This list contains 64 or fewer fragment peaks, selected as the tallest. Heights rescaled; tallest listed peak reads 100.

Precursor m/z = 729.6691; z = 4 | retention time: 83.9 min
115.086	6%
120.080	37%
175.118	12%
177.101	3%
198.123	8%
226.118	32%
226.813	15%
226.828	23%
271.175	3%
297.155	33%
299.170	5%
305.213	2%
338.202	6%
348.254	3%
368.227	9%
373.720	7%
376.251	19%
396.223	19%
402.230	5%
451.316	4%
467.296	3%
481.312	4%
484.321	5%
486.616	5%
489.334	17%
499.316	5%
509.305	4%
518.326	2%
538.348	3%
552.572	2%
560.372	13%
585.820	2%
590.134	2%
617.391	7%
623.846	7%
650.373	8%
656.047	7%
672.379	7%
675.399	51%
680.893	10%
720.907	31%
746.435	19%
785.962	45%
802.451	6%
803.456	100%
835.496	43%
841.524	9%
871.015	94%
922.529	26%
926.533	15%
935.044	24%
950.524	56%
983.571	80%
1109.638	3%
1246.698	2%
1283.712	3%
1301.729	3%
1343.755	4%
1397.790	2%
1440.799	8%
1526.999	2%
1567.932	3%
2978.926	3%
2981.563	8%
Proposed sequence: (tmtpro)-ALADAGFPQAVIPPHERPFIPVLR
Assignment confidence: firm, 99%
Monoisotopic mass: 2914.6506 Da
Precursor error: -1.1 ppm
Explained intensity: 85%
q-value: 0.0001
Residues whose order the peaks leave open: P14-E16, P18-I20, P21-L23
Annotated peaks:
| m/z | ion |
|---|---|
| 803.46 | b(6) |
| 871.02 | y(15)^2+ |
| 983.57 | y(17)^2+ |
| 950.52 | b(7) |
| 675.40 | b(4) |
| 785.96 | y(13)^2+ |
| 835.50 | y(14)^2+ |
| 120.08 | imm. F |
| 297.16 | internal PQA |
| 226.12 | internal PQ |
| 720.91 | y(12)-NH3^2+ |
| 922.53 | a(7) |
| 935.04 | y(16)^2+ |
| 746.44 | b(5) |
| 376.25 | b(1) |
| 396.22 | internal PQAV |
| 489.33 | b(2) |
| 926.53 | y(16)-NH3^2+ |
| 560.37 | b(3) |
| 175.12 | y(1) |
| 680.89 | y(11)^2+ |
| 841.52 | y(7) |
| 198.12 | internal PQ-CO |
| 656.05 | y(17)^3+ |
| 672.38 | y(11)-NH3^2+ |
| 299.17 | internal QAV |
| 486.62 | y(12)^3+ |
| 499.32 | y(8)^2+ |
| 484.32 | y(4) |
| 509.31 | internal PQAVI |
| 1343.76 | y(11)-NH3 |
| 467.30 | y(4)-NH3 |
| 348.25 | a(1) |
| 271.18 | y(2)-NH3 |
| 1109.64 | y(9)-NH3 |
| 305.21 | cleaved tag |

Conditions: The proteins were cleaved with trypsin. Spectrometer: Orbitrap Fusion Lumos.